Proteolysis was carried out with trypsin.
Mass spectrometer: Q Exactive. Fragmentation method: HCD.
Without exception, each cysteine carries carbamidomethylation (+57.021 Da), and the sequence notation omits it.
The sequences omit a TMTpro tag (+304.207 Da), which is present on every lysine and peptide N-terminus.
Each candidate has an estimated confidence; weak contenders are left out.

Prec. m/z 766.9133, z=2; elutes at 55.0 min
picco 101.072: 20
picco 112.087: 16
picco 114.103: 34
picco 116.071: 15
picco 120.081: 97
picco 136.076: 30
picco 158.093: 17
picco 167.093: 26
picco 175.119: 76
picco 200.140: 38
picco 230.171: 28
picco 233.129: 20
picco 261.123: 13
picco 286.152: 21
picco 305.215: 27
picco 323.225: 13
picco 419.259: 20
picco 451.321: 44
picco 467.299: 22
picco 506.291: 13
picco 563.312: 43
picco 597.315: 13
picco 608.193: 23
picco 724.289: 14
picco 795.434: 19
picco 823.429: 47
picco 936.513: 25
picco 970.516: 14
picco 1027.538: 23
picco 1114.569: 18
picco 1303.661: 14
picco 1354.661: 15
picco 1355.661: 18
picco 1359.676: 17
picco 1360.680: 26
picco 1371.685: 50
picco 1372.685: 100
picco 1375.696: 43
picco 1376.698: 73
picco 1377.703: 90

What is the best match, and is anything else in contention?
NSGPYLFFQR (99%)

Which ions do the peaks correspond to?
101.072	Q immonium
112.087	R-NH3 immonium
120.081	F immonium
136.076	Y immonium
158.093	y1-NH3
175.119	y1
286.152	y2-NH3
305.215	tag ion
419.259	b1
506.291	b2
563.312	b3
597.315	y4
795.434	a5
823.429	b5
936.513	b6
970.516	y7
1027.538	y8
1114.569	y9

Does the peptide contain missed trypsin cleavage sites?
None were missed.

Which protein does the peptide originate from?
PAX3- and PAX7-binding protein 1 (PAXBP1, Q9Y5B6), residues 762 to 771.

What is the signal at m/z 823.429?
The ion b5 gives the peak at m/z 823.429; it corresponds to the first 5 residues (NSGPY), charge 1+.